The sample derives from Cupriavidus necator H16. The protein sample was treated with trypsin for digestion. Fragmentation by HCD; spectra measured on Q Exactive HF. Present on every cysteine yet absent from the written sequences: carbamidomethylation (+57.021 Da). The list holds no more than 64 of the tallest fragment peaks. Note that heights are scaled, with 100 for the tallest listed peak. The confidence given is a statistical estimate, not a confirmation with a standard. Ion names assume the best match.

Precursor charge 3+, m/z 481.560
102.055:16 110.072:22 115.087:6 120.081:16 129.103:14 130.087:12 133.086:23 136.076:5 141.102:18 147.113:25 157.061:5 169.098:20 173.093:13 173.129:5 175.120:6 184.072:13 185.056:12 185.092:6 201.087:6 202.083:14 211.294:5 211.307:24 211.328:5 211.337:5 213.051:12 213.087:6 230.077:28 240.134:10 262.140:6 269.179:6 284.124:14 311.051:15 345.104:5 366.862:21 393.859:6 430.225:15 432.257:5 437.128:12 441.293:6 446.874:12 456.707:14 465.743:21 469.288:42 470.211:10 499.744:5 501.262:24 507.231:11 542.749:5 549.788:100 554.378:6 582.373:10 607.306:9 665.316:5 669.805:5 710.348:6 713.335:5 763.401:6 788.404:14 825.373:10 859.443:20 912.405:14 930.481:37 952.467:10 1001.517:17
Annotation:
147.113 → y1
262.140 → y2
788.404 → y6
859.443 → y7
430.225 → y7 2+
930.481 → y8
465.743 → y8 2+
1001.517 → y9
501.262 → y9 2+
549.788 → y10 2+
366.862 → y10 3+
607.306 → y11 2+
230.077 → b2
345.104 → b3
129.103 → y1-H2O
130.087 → y1-NH3
213.051 → b2-NH3
202.083 → a2
141.102 → internal-PA-CO
169.098 → internal-PA
185.092 → internal-DP-CO
213.087 → internal-DP
240.134 → internal-PAA
284.124 → internal-DPA
Peptide matches:
* NDDPAAASRPWDK: 99%
Modifications: none
Theoretical neutral mass: 1441.6586 Da
Cleavages seen: 8 of 12
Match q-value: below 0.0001
Source protein: 3-oxoacyl-[acyl-carrier-protein] synthase 2 (fabF, Q0K8M3)
Protein positions: 213-225
Protein's organism: Cupriavidus necator